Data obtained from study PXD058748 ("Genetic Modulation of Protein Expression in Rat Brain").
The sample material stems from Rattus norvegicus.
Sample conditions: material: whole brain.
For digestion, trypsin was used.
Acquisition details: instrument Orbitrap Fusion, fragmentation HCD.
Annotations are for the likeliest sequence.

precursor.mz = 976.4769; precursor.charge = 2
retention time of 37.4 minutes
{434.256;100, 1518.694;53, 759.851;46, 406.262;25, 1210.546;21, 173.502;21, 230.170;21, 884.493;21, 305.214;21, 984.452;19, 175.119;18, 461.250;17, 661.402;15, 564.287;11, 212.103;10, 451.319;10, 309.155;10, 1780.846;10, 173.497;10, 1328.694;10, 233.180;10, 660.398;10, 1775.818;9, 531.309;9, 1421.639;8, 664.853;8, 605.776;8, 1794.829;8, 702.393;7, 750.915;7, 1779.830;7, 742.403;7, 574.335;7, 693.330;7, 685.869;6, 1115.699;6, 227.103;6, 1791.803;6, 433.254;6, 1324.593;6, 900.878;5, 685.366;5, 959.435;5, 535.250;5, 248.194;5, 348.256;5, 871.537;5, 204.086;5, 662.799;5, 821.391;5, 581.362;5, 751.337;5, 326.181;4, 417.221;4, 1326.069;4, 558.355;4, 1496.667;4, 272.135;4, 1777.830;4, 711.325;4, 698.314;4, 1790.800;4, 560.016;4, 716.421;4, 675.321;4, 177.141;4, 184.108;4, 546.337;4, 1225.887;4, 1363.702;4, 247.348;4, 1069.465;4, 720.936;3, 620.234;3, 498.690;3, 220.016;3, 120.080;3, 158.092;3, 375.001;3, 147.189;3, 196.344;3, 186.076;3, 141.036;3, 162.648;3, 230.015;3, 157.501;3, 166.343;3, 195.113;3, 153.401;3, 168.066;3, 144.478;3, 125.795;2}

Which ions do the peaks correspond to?
ion	m/z
y1 +R	175.119
y3 +QN	417.221
y4 +F	564.287
y5 +E	693.330
y6 +Q	821.391
y7 +Y	984.452
y9 +PE	1210.546
y9 2+	605.776
y10 +N	1324.593
y10 2+	662.799
y11 +P	1421.639
y11 2+	711.325
y12 +P	1518.694
y12 2+	759.851
b1 +(+304.21)-E	434.256
b2 +P	531.309
b4 +PN	742.403
b12	1777.830
y1-NH3	158.092
y2-NH3	272.135
y5-H2O	675.321
y12-NH3 2+	751.337
a1	406.262
int. PN-CO	184.108
int. PP	195.113
int. PN	212.103
int. PE	227.103
int. PPN	309.155
int. PPNPE	535.250
int. PPNPEY	698.314
F immonium	120.080
cleaved tag	305.214

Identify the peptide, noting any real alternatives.
  (+304.21)-EPPNPEYQEFQNR, probability 99%